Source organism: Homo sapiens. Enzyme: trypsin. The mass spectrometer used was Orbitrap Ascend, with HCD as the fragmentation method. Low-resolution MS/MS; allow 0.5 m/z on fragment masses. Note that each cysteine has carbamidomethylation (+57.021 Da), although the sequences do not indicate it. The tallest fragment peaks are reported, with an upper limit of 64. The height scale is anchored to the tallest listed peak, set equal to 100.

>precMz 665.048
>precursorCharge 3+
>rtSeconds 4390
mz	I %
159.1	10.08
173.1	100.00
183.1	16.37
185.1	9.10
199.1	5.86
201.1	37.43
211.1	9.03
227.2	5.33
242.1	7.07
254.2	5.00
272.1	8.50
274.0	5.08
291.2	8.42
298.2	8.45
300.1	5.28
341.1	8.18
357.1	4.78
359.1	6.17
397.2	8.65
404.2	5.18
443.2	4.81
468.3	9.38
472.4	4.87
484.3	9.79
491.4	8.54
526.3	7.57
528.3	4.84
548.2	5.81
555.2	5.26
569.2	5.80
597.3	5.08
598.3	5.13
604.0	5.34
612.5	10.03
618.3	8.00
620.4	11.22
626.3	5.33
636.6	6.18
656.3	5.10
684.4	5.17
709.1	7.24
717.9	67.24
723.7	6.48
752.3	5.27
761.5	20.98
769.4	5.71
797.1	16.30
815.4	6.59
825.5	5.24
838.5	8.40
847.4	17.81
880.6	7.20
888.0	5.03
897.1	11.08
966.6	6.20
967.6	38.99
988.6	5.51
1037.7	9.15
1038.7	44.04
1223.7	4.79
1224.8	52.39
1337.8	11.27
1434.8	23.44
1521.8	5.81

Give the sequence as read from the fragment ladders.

Precursor record: m/z 665.048 | charge 3+ | neutral mass 1992.122 Da.

Take water plus a proton (19.018) as the start and read the y series from the C-terminus:
y ion 291.2: +272.2 = unidentified residues
y ion 404.2: +113.0 = L/I
y ion 491.4: +87.2 = S
y ion 620.4: +129.0 = E
y ion 880.6: +260.2 = a gap, perhaps E + M, or F + L/I, or L/I + M(+15.99), or P + Y
y ion 967.6: +87.0 = S
y ion 1038.7: +71.1 = A
y ion 1224.8: +186.1 = W
y ion 1337.8: +113.0 = L/I
y ion 1434.8: +97.0 = P
y ion 1521.8: +87.0 = S
From the last y ion to the whole peptide (MH+): 471.3 = unidentified residues

b series | from N-terminus | start H+ (1.007):
b2 201.1: +200.1 = a gap, perhaps A + E, or L/I + S, or T + V
b ion 472.4: +271.3 = a gap, perhaps D + R
b ion 656.3: +183.9 = a gap, perhaps A + L/I, or P + S
b ion 769.4: +113.1 = L/I

Reading, N- to C-terminus: <gap 200.1><gap 271.3>SPLWAS<gap 260.2>ESL<gap 272.2> (unresolved stretches are given as masses). L stands for leucine or isoleucine, which have the same mass.

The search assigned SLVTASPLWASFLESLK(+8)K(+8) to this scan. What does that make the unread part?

- SL: calculated 200.116, observed 200.1
- VTA: calculated 271.153, observed 271.3
- FL: calculated 260.152, observed 260.2
- K(+8)K(+8): calculated 272.218, observed 272.2
Peptide mass: 1992.127 Da (calculated).

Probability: 99%
Peak labels: 159.1: immonium W; 173.1: a2; 183.1: b2-H2O; 201.1: b2; 291.2: y2; 404.2: y3; 472.4: b5; 484.3: y8²⁺; 491.4: y4; 548.2: b11-H2O²⁺; 604.0: y10-H2O²⁺; 620.4: y5; 656.3: b7; 709.1: y12-H2O²⁺; 717.9: y12²⁺; 761.5: y13²⁺; 769.4: b8; 797.1: y14²⁺; 838.5: y15-H2O²⁺; 847.4: y15²⁺; 880.6: y7; 897.1: y16²⁺; 967.6: y8; 1038.7: y9; 1224.8: y10; 1337.8: y11; 1434.8: y12; 1521.8: y13